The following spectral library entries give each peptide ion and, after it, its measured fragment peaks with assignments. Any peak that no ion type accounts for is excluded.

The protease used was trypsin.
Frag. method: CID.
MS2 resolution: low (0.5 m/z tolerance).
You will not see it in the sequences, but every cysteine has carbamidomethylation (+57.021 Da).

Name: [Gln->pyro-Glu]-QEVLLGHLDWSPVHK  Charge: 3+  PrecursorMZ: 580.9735
340.1=15% b3
377.3=14% y6^2
453.2=42% b4
454.1=16% b4+i
480.2=13% y4
501.1=10% y13^3
560.0=24% y9^2
566.2=27% b5
588.7=23% y10^2
644.9=100% y11^2
701.4=34% y12^2
753.3=12% y6
Probability correct: 99%

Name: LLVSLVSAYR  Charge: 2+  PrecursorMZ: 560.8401
199.1=26% a2
227.1=41% b2
326.2=16% b3
338.1=30% y2
409.2=42% y3
410.2=14% y3+i
413.1=11% b4
447.8=16% y8^2
496.2=73% y4
497.1=24% y4+i
508.3=28% b5-H2O
526.2=64% b5
527.2=23% b5+i
551.8=44% prec-H2O^2
595.2=100% y5
596.2=42% y5+i
607.3=13% b6-H2O
625.3=49% b6
712.3=17% b7
783.4=15% b8
795.3=50% y7
796.3=27% y7+i
894.4=55% y8
895.4=39% y8+i
Probability correct: 99%